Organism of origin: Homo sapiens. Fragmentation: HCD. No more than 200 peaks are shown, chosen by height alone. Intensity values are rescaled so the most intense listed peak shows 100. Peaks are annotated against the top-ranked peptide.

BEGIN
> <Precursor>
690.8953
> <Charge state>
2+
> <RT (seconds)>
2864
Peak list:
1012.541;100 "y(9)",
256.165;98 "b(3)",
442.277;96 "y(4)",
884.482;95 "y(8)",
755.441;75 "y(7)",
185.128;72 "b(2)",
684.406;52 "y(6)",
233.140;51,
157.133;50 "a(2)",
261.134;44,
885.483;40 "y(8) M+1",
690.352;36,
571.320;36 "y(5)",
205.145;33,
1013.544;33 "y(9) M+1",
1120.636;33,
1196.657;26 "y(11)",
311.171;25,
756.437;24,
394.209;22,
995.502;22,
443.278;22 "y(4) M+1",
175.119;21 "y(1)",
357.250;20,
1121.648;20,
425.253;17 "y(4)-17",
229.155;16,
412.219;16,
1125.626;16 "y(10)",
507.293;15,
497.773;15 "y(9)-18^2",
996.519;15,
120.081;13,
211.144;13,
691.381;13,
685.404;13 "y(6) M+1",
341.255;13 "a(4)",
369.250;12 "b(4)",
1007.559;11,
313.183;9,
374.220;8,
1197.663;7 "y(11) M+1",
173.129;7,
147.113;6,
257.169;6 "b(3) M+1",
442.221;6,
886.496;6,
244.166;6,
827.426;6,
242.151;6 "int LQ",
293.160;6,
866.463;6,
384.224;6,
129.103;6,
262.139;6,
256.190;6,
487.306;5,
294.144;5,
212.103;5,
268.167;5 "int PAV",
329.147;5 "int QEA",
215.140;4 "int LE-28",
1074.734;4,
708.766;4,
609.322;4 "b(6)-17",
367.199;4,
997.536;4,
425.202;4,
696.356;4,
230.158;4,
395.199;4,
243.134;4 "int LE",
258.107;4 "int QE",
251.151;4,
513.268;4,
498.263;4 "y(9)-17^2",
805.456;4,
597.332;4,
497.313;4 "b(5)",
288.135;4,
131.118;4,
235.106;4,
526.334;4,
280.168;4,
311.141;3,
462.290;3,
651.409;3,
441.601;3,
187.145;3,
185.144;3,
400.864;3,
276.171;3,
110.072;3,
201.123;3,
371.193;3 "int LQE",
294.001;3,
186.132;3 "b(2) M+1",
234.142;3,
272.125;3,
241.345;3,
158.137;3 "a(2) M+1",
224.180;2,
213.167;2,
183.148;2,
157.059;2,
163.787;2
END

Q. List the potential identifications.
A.
1) ALALQEALEPAVR 0.99

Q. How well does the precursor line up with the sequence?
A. The deviation from the calculated m/z of 690.8959 is -0.9 ppm.

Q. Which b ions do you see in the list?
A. b2, b3, b4 and b5.

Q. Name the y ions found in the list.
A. y1, y4, y5, y6, y7, y8, y9, y10 and y11.

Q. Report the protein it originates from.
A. Exosome complex component MTR3 (EXOSC6, Q5RKV6), residues 123 to 135.